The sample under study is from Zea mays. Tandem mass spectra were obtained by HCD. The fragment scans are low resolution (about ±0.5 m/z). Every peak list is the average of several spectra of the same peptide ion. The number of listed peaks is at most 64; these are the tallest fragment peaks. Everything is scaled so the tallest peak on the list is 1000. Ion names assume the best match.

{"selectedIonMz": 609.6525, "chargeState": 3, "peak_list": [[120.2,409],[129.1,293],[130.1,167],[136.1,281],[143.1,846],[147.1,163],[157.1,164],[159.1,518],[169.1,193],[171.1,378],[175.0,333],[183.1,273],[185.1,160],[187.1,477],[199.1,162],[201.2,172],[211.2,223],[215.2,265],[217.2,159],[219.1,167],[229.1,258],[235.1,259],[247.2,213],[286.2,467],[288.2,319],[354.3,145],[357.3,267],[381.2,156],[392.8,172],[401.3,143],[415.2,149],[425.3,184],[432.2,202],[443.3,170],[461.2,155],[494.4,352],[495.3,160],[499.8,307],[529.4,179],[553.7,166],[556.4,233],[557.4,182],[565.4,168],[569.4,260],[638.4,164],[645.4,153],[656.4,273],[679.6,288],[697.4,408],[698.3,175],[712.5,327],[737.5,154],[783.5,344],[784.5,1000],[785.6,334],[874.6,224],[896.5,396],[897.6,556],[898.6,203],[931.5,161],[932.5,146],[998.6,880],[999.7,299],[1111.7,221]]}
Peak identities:
175.0	y1
432.2	y4
569.4	y5
697.4	y7
784.5	y8
392.8	y8 2+
897.6	y9
998.6	y10
499.8	y10 2+
1111.7	y11
556.4	y11 2+
679.6	y13 2+
171.1	b2
286.2	b3
357.3	b4
143.1	a2
785.6	y8 M+1
898.6	y9 M+1
999.7	y10 M+1
Assignment: GLDALDMITLSGAHSIGR - secure
Chemical formula: C77H131N23O26S; Intensity explained: 43%